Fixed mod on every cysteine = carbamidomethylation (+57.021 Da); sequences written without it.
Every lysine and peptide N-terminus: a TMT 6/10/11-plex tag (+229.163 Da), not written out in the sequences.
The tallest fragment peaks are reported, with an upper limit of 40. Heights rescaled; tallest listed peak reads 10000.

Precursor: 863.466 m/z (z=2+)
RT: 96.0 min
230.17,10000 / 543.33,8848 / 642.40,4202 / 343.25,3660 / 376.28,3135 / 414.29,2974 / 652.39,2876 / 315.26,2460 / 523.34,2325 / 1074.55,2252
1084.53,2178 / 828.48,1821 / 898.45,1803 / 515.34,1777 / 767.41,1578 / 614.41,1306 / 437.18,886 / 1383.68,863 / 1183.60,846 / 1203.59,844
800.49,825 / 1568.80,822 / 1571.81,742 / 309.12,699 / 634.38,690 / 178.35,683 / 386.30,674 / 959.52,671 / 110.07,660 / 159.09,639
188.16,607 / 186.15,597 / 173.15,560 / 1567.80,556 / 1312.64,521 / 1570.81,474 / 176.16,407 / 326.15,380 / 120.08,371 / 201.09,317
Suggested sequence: LAEVWMDEFK (0.99)
Mods: only the fixed ones
Explained intensity: 88%
Bond coverage: 9 of 9
Residues whose order the peaks leave open: none
Matched peaks: 230.17 (tag ion), 543.33 (b(3)), 642.40 (b(4)), 343.25 (b(1)), 376.28 (y(1)), 414.29 (b(2)), 652.39 (y(3)), 315.26 (a(1)), 523.34 (y(2)), 1074.55 (b(7)), 1084.53 (y(6)), 828.48 (b(5)), 898.45 (y(5)), 515.34 (a(3)), 767.41 (y(4)), 614.41 (a(4)), 1383.68 (y(9)), 1183.60 (y(7)), 1203.59 (b(8)), 800.49 (a(5)), 634.38 (y(3)-H2O), 386.30 (a(2)), 959.52 (b(6)), 159.09 (immonium W), 1312.64 (y(8)), 120.08 (immonium F), 201.09 (internal AE)

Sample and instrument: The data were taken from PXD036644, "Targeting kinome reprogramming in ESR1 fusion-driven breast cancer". Species in the dataset: Homo sapiens and Mus musculus. The sample: material: patient-derived xenograft tumor; clinical group: ER-positive breast cancer; fraction: 05. For digestion, trypsin was used. Acquisition details: instrument LTQ Orbitrap, fragmentation HCD.